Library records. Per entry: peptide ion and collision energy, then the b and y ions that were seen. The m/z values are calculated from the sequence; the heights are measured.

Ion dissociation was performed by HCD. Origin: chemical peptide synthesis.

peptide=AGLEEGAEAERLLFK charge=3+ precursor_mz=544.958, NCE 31
129.066 (81) "b2"
147.113 (169) "y1"
242.150 (149) "b3"
294.181 (150) "y2"
371.193 (35) "b4"
407.265 (17) "y3"
438.769 (39) "y7(2+)"
503.290 (52) "y8(2+)"
538.809 (90) "y9(2+)"
567.319 (545) "y10(2+)"
613.804 (23) "b12(2+)"
631.841 (765) "y11(2+)"
696.362 (999) "y12(2+)"
752.904 (189) "y13(2+)"
781.415 (376) "y14(2+)"
805.493 (28) "y6"
876.530 (55) "y7"
1005.573 (34) "y8"
1076.610 (21) "y9"
1133.631 (42) "y10"

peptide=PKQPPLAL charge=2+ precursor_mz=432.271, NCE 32
132.102 (999) "y1"
203.139 (796) "y2"
226.137 (37) "b4(2+)"
226.155 (321) "b2"
274.663 (100) "b5(2+)"
316.223 (16) "y3"
331.205 (145) "b6(2+)"
354.214 (457) "b3"
366.724 (96) "b7(2+)"
413.276 (129) "y4"
451.266 (220) "b4"
510.329 (482) "y5"
548.319 (50) "b5"
638.387 (17) "y6"
661.403 (289) "b6"
732.440 (242) "b7"
766.482 (84) "y7"

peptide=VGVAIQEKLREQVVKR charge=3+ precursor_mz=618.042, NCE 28
157.097 (118) "b2"
175.119 (175) "y1"
256.166 (200) "b3"
303.214 (7) "y2"
327.203 (190) "b4"
402.282 (17) "y3"
440.287 (43) "b5"
457.780 (75) "y7(2+)"
501.351 (16) "y4"
514.322 (77) "y8(2+)"
547.838 (27) "b10(2+)"
568.345 (15) "b6"
578.370 (150) "y9(2+)"
612.359 (241) "b11(2+)"
629.409 (24) "y5"
642.891 (276) "y10(2+)"
676.388 (13) "b12(2+)"
697.388 (12) "b7"
706.920 (814) "y11(2+)"
725.922 (18) "b13(2+)"
758.452 (12) "y6"
763.462 (632) "y12(2+)"
775.457 (13) "b14(2+)"
798.981 (999) "y13(2+)"
825.483 (31) "b8"
839.504 (55) "b15(2+)"
848.515 (206) "y14(2+)"
877.026 (436) "y15(2+)"
938.567 (10) "b9"

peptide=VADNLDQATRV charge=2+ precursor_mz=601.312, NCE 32
118.086 (6) "y1"
171.113 (308) "b2"
274.187 (108) "y2"
286.140 (132) "b3"
375.235 (161) "y3"
400.183 (87) "b4"
401.725 (7) "y7(2+)"
446.272 (267) "y4"
458.746 (6) "y8(2+)"
513.267 (63) "b5"
516.259 (8) "y9(2+)"
542.773 (14) "b10(2+)"
551.778 (7) "y10(2+)"
574.331 (546) "y5"
628.294 (19) "b6"
689.358 (999) "y6"
802.442 (287) "y7"
827.389 (8) "b8"
916.485 (279) "y8"
1031.512 (571) "y9"
1084.538 (14) "b10"
1102.549 (258) "y10"

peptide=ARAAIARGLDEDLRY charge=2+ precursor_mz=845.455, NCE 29
228.146 (22) "b2"
299.183 (10) "b3"
338.182 (28) "y2"
370.220 (6) "b4"
451.266 (999) "y3"
483.304 (10) "b5"
498.291 (54) "b10(2+)"
554.341 (16) "b6"
562.812 (15) "b11(2+)"
566.293 (94) "y4"
620.326 (105) "b12(2+)"
676.868 (21) "b13(2+)"
695.336 (309) "y5"
710.442 (42) "b7"
731.886 (22) "y13(2+)"
754.918 (834) "b14(2+)"
810.363 (15) "y6"
880.548 (12) "b9"
923.447 (8) "y7"
980.468 (47) "y8"
995.574 (274) "b10"
1124.617 (32) "b11"
1136.569 (8) "y9"
1239.644 (285) "b12"
1462.765 (11) "y13"

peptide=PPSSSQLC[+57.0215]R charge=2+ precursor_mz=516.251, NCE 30
175.119 (47) "y1"
195.113 (47) "b2"
282.145 (23) "b3"
288.650 (1) "y4(2+)"
332.166 (4) "y5(2+)"
335.150 (26) "y2"
369.177 (14) "b4"
375.682 (4) "y6(2+)"
419.198 (7) "y7(2+)"
448.234 (41) "y3"
456.209 (6) "b5"
467.724 (999) "y8(2+)"
576.292 (32) "y4"
584.267 (13) "b6"
663.324 (60) "y5"
697.352 (21) "b7"
750.356 (135) "y6"
837.388 (279) "y7"
857.382 (8) "b8"
934.441 (455) "y8"

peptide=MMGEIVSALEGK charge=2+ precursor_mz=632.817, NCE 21
147.113 (94) "y1"
204.134 (94) "y2"
263.088 (443) "b2"
320.110 (81) "b3"
333.177 (55) "y3"
446.261 (41) "y4"
449.152 (242) "b4"
517.298 (320) "y5"
562.236 (164) "b5"
604.330 (282) "y6"
661.305 (98) "b6"
703.398 (436) "y7"
748.337 (21) "b7"
816.483 (345) "y8"
819.374 (19) "b8"
932.458 (28) "b9"
945.525 (65) "y9"
1002.547 (999) "y10"
1133.587 (180) "y11"

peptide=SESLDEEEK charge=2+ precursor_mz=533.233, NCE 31
147.113 (115) "y1"
217.082 (461) "b2"
276.155 (126) "y2"
304.114 (105) "b3"
534.241 (129) "y4"
649.268 (313) "y5"
762.352 (151) "y6"
849.384 (999) "y7"